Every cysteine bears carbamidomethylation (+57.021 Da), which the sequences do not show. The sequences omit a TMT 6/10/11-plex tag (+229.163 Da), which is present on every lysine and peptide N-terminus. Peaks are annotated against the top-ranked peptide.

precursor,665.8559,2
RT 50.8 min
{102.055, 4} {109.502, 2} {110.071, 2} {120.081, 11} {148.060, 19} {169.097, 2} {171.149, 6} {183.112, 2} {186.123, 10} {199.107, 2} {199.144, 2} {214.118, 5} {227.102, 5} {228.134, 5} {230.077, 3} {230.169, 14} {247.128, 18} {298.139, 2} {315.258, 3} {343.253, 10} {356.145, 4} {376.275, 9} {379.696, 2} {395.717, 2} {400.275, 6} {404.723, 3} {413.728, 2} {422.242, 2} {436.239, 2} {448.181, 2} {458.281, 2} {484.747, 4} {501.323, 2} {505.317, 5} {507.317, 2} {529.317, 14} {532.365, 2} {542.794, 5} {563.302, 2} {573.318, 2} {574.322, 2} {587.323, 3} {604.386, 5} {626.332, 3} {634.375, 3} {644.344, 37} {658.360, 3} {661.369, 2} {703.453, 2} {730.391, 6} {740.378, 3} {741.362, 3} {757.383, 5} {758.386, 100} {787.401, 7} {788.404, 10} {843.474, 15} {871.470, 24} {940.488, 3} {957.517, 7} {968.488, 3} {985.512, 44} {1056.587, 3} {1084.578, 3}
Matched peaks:
y1 +E 148.060
y2 +V 247.128
y5 +INV 573.318
b1 +L 343.253
b2 +G 400.275
b3 +E 529.317
b4 +D 644.344
b5 +N 758.386
b6 +I 871.470
b7 +N 985.512
b8 +V 1084.578
b4-H2O 626.332
b5-H2O 740.378
b5-NH3 741.362
b7-NH3 968.488
a1 315.258
a3 501.323
a5 730.391
a6 843.474
a7 957.517
a8 1056.587
int. VV-CO 171.149
int. NV-CO 186.123
int. VV 199.144
int. NV 214.118
int. NI 228.134
int. DN 230.077
Imm-E 102.055
cleaved tag 230.169
Matches:
  LGEDNINVVE, probability 99%
PTMs: only the fixed ones
Mass error: -0.5 ppm
Cleavages seen: 9 of 9
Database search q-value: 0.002
Organism: Bos taurus
Specificity: one end was not made by the enzyme
Stretches of unproven order: none

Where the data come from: Species sampled: Homo sapiens. Experimental condition: strain: A549; material: cells; time: 3 days after transfection; medium: DMEM with 10% fetal calf serum; mixed conditions: siControl and siKMT9alpha knock-down, 4 replicates each. The protein sample was treated with trypsin for digestion. Instrument: Q Exactive; fragmentation: HCD.